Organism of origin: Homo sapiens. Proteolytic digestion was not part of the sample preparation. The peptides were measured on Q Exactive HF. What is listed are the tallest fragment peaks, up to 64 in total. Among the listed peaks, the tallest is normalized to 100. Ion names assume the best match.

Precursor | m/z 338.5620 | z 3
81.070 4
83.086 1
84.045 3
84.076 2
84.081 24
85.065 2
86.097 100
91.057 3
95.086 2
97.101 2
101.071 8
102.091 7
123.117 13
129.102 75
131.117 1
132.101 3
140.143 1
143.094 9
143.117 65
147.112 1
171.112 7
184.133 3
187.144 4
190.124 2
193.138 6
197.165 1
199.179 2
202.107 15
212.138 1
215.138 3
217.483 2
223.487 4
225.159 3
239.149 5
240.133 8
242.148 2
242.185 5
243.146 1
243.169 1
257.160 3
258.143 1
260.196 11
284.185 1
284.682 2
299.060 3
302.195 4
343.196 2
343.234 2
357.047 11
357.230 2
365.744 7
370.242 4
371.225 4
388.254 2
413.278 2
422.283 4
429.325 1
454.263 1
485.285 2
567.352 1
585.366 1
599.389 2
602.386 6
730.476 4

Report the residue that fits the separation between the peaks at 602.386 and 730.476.
The gap equals 128.090 and corresponds to lysine (K), which has a residue mass of 128.095.

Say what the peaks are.
y1 132.101 | y2 260.196 | y3 388.254 | y5 602.386 | y6 730.476 | y6²⁺ 365.744 | y7²⁺ 422.283 | b2 171.112 | y2-H2O 242.185 | y2-NH3 243.169 | y3-H2O 370.242 | y3-NH3 371.225 | y6-NH3²⁺ 357.230 | y7-H2O²⁺ 413.278 | a2 143.117 | int(TL-CO) 187.144 | int(TL) 215.138 | int(LQ) 242.148 | int(QK) 257.160 | int(TLQ) 343.196 | int(LKT) 343.234 | immonium Q-NH3 84.045 | immonium K-NH3 84.081 | immonium L/I 86.097 | immonium Q 101.071

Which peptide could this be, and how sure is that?
GLLKTLQKL, probability 99%

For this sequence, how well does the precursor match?
The calculated m/z equals 338.5621; accordingly, the error equals -0.3 ppm.

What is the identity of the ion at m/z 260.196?
Ion: y2. m/z: 260.196. Corresponds to the last 2 residues (KL), charge 1+.

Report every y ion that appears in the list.
y1, y2, y3, y5, y6 and y7.